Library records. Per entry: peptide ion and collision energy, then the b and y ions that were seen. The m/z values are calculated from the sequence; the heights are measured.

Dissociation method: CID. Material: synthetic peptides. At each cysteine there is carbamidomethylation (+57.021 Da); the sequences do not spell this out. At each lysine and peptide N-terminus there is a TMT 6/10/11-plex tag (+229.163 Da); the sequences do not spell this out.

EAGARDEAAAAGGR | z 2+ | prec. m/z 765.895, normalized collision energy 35
289.1619	2	y3
359.2128	15	b1
360.1990	6	y4
430.2499	7	b2
431.2361	7	y5
479.7432	4	b7^2+
487.2714	6	b3
502.2732	5	y6
515.2618	2	b8^2+
522.7627	2	y11^2+
550.7803	5	b9^2+
551.2734	6	y12^2+
558.3085	9	b4
573.3104	44	y7
586.2989	100	b10^2+
621.8174	8	b11^2+
650.3282	11	b12^2+
678.8389	24	b13^2+
702.3529	75	y8
714.4096	18	b5
817.3799	28	y9
829.4365	67	b6
958.4791	21	b7
1029.5162	3	b8
1100.5533	5	b9
1101.5396	4	y12
1171.5905	6	b10
1172.5767	7	y13
1242.6276	5	b11
1299.6490	3	b12
1356.6705	14	b13

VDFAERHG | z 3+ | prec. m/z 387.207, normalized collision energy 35
185.1033	6	y3^2+
213.0982	4	y2
249.6246	5	y4^2+
285.1432	13	y5^2+
329.2386	5	b1
358.6774	91	y6^2+
369.1993	19	y3
416.1908	1	y7^2+
444.2656	100	b2
474.2610	15	b6^2+
498.2419	47	y4
542.7905	5	b7^2+
569.2791	19	y5
591.3340	36	b3
662.3711	6	b4
791.4137	3	b5

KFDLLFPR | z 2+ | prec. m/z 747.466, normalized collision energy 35
272.1717	4	y2
419.2401	3	y3
481.8074	4	b4^2+
532.3242	2	y4
538.3494	12	b5^2+
587.4281	9	b1
611.8837	15	b6^2+
645.4083	100	y5
660.4100	5	b7^2+
734.4965	3	b2
760.4352	1	y6
849.5234	88	b3
907.5036	6	y7
962.6075	5	b4
1075.6915	9	b5
1222.7600	12	b6
1319.8127	4	b7

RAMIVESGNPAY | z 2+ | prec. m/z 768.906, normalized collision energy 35
350.1711	15	y3
386.2713	3	b1
464.2140	1	y4
465.2756	12	b6^2+
508.7917	3	b7^2+
537.3024	5	b8^2+
588.3489	4	b3
594.3239	55	b9^2+
608.2675	2	y6
642.8502	33	b10^2+
678.3688	100	b11^2+
701.4330	9	b4
737.3101	3	y7
800.5014	12	b5
836.3785	2	y8
929.5440	18	b6
1016.5760	4	b7
1073.5975	7	b8
1187.6404	54	b9

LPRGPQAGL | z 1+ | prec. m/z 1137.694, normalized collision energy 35
343.2543	26	b1
440.3070	4	b2
485.2718	4	y5
542.2933	10	y6
596.4081	64	b3
653.4296	25	b4
698.3944	3	y7
750.4824	19	b5
795.4471	100	y8
878.5410	20	b6
949.5781	18	b7
1006.5995	37	b8

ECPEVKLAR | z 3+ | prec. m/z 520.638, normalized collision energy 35
175.1190	15	y1
246.1561	2	y2
359.2401	23	y3
408.2869	73	y5^2+
472.8082	2	y6^2+
519.2435	1	b2
521.3345	2	y7^2+
601.3362	73	b6^2+
616.2962	1	b3
657.8782	38	b7^2+
693.3968	100	b8^2+
716.4980	6	y4
745.3388	29	b4
815.5665	2	y5
844.4072	3	b5
1041.6617	3	y7